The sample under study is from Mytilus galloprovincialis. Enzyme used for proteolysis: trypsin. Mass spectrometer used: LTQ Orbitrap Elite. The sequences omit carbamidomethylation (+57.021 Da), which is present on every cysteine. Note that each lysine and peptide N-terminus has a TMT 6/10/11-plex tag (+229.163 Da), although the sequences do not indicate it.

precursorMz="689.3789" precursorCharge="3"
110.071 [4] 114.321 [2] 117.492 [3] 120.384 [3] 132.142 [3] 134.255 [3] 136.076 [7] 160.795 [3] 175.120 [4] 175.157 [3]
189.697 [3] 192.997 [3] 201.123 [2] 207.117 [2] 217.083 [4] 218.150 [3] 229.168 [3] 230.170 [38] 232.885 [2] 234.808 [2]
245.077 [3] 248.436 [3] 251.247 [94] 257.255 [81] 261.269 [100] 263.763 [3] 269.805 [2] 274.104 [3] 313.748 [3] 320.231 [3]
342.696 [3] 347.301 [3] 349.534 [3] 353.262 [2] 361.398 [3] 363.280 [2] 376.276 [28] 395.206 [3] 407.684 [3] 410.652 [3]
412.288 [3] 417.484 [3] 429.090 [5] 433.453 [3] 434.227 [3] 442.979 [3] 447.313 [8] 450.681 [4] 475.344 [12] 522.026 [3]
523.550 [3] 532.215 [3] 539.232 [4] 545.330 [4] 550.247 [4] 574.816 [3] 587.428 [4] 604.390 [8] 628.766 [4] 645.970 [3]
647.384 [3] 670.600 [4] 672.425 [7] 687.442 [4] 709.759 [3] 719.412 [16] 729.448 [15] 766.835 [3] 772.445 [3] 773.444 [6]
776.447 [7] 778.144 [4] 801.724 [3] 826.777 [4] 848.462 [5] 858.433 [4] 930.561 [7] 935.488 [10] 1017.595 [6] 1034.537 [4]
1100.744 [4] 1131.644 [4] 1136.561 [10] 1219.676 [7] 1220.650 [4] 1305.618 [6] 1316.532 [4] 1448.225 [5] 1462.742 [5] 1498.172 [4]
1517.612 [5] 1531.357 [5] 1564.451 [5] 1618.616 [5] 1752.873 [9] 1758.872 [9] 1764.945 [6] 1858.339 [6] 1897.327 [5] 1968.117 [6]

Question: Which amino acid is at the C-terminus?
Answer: Lysine, written K.

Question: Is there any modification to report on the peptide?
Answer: No.

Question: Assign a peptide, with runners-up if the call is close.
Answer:
  KDIDSNSEDEVK, probability 0.99

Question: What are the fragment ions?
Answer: cleaved tag (230.17); y1 (376.28); y2 (475.34); b1 (587.43); y3 (604.39); y4 (719.41); y5 (848.46); b4 (930.56); y6 (935.49); b5 (1017.60); b6 (1131.64); y8 (1136.56); b9 (1462.74)

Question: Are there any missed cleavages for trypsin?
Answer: Yes, 1: after K1.

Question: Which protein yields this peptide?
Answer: 26S proteasome regulatory subunit N6 (MGAL_10B067305, A0A8B6CCJ8), residues 29 to 40.

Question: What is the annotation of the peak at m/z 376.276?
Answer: That's y1 at m/z 376.276, in other words the last residue (K), charge 1+.